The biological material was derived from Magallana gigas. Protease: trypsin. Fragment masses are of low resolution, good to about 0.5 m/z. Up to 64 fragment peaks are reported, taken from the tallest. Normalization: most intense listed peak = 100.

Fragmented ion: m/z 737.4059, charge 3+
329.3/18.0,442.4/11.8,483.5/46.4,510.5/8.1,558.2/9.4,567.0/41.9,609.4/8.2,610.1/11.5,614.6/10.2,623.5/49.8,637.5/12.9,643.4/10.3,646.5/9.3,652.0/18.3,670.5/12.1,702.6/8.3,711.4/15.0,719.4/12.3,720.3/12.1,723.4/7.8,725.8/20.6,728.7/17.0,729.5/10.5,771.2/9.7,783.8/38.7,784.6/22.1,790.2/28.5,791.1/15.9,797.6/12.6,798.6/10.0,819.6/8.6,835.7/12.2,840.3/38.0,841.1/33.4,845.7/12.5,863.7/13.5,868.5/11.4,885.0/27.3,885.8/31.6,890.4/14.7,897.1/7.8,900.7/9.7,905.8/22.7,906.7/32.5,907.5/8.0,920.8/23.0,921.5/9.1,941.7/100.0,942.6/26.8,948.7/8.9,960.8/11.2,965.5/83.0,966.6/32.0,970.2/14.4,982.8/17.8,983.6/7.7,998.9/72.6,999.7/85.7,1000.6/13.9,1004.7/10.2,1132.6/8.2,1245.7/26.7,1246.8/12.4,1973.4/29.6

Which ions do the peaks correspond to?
[(329.3, "y(3)"), (442.4, "y(4)"), (797.6, "y(7)"), (868.5, "y(8)"), (965.5, "y(9)"), (483.5, "y(9) 2+"), (725.8, "y(13) 2+"), (783.8, "y(14) 2+"), (1004.7, "b(8)"), (1132.6, "b(9)"), (567.0, "b(9) 2+"), (1245.7, "b(10)"), (623.5, "b(10) 2+"), (835.7, "b(14) 2+"), (885.0, "b(15) 2+"), (941.7, "b(16) 2+"), (970.2, "b(17) 2+"), (614.6, "b(10)-H2O 2+"), (966.6, "y(9) M+1"), (1246.8, "b(10) M+1")]

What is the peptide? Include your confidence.
1. LFLDRDLMQLPAQQVLGPR: near certain, 99%